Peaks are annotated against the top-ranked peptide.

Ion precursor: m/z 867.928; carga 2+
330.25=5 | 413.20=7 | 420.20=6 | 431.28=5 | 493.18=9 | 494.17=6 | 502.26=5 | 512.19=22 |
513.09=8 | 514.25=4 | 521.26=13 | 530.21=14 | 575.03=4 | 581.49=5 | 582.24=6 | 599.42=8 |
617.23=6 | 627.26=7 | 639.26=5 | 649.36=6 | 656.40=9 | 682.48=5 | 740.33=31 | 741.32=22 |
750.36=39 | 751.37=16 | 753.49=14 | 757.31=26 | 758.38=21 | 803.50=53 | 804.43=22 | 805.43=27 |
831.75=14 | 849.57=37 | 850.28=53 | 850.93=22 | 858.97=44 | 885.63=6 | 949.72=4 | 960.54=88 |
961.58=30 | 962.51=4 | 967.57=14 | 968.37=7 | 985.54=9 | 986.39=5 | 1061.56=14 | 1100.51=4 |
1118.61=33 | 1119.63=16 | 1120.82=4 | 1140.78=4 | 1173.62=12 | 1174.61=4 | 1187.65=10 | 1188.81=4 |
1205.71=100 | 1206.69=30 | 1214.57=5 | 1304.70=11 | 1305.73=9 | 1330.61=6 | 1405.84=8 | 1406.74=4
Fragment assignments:
420.20	y3+ +E(+57.02)SK
521.26	y4+ +T
649.36	y5+ +Q
750.36	y6+ +T
960.54	y8+ +PI
1061.56	y9+ +T
1118.61	y10+ +G
1205.71	y11+ +S
1304.70	y12+ +V
1405.84	y13+ +T
330.25	b3+ +NSQ
431.28	b4+ +T
530.21	b5+ +V
617.23	b6+ +S
985.54	b10+
1214.57	b12+ +TQ
1100.51	y10-H2O+
1187.65	y11-H2O+
413.20	b4-H2O+
512.19	b5-H2O+
599.42	b6-H2O+
656.40	b7-H2O+
757.31	b8-H2O+
967.57	b10-H2O+
502.26	a5+
858.97	p-H2O++
513.09	b5-H2O+ isotope
751.37	y6+ isotope
961.58	y8+ isotope
986.39	b10+ isotope
1119.63	y10+ isotope
1188.81	y11-H2O+ isotope
1206.69	y11+ isotope
1305.73	y12+ isotope
1406.74	y13+ isotope
Top hit: NSQTVSGTPITQTE(+57.02)SK
Reliability: leaning, 75%
Runners-up: something else - doubtful, 25%
Neutral mass: 1733.841 Da

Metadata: The sample was prepared from Saccharomyces cerevisiae. Sample details: material: Snf2-GFP affinity purification; extract: GFP nanobody pull-down, in-gel trypsin digest. The sample was digested using trypsin. The instrument was Orbitrap Fusion. MS2 resolution: low (0.5 m/z tolerance).